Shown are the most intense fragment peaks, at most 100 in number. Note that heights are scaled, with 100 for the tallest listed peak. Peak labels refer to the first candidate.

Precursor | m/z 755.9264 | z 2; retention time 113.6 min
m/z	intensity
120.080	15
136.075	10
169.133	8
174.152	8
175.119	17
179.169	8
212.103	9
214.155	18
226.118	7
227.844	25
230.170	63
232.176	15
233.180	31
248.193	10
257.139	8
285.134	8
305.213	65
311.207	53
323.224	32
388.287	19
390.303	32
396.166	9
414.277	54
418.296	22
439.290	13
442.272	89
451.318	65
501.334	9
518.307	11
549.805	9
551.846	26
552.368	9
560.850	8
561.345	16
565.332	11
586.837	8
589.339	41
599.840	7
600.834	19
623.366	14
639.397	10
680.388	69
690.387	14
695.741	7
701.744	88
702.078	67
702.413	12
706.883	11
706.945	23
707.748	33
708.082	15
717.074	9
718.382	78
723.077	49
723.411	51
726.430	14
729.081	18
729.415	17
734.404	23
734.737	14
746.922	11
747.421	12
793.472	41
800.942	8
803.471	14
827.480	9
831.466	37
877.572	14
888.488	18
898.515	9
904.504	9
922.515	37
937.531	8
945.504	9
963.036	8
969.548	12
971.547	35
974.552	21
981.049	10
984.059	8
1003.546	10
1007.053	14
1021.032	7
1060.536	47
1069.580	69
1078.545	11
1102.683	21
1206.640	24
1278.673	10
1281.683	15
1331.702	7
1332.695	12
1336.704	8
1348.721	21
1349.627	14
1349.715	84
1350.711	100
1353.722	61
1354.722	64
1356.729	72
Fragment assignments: y(1) +K(tmtpro) = 451.318 | y(3) +GD = 623.366 | y(4) +G = 680.388 | y(5) +L = 793.472 | y(6) +E = 922.515 | y(7) +F = 1069.580 | b(1) +(tmtpro)-H = 442.272 | b(2) +F = 589.339 | b(3) +E = 718.382 | b(4) +L = 831.466 | b(5) +G = 888.488 | b(6) +G = 945.504 | b(7) +D = 1060.536 | y(6)-H2O = 904.504 | a(1) = 414.277 | a(2) = 561.345 | a(3) = 690.387 | a(4) = 803.471 | p-H2O²⁺ = 746.922 | p-NH3²⁺ = 747.421 | immonium F = 120.080 | tag ion = 305.213
Leading candidate: (tmtpro)-HFELGGDK(tmtpro) [99%]
PTMs: a TMTpro tag on the N-terminus and a TMTpro tag on K8 | Calculated mass: 1509.8437 Da | Share of listed intensity explained: 33% | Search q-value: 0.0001 | Measured neutral mass: 1509.838 Da | Residues whose order the peaks leave open: none

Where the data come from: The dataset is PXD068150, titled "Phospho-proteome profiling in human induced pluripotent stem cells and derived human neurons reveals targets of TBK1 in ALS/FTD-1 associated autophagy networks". The sample originates from Homo sapiens. Experimental condition: method: TMTpro 18-plex, Orbitrap HCD MS2. Enzyme used for proteolysis: trypsin. Fragmentation used: HCD.